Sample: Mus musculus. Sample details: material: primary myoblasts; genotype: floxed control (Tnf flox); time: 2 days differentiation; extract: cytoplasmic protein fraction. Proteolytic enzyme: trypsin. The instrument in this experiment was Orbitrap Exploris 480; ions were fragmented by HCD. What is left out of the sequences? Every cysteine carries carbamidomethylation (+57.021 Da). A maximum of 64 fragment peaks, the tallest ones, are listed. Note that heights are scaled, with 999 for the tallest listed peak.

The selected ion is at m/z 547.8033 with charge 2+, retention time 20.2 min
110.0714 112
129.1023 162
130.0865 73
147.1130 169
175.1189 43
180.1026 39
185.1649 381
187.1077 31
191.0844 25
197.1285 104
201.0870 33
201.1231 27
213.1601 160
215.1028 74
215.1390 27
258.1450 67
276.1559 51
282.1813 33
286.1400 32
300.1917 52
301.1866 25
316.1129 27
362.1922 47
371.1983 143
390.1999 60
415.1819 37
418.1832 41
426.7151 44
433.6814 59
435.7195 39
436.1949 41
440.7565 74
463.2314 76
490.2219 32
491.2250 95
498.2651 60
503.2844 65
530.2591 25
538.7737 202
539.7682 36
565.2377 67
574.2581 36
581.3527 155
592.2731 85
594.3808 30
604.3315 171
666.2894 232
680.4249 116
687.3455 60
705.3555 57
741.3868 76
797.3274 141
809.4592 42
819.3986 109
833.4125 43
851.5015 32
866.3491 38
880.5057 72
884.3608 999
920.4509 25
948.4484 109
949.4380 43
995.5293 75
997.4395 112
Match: VDAEVGHVIR (0.99)
Intensity explained: 17% | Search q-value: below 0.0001 | Protein: FAT atypical cadherin 1 (Fat1, A0A1L1SQU7) | Residues: 2117-2126 | Organism: Mus musculus
Peaks accounted for: {"110.0714": "immonium H", "175.1189": "y1", "187.1077": "a2", "215.1028": "b2", "258.1450": "a3", "286.1400": "b3", "415.1819": "b4", "440.7565": "y8 2+", "498.2651": "y9 2+", "581.3527": "y5", "680.4249": "y6", "809.4592": "y7", "880.5057": "y8", "995.5293": "y9"}
Probably co-isolated: VLSMTETCR/2 at m/z 548.76, with b2 213.1601, b3 300.1917, y3 436.1949, y4 565.2377, y5 666.2894, y6 797.3274, y7 884.3608, y8 997.4395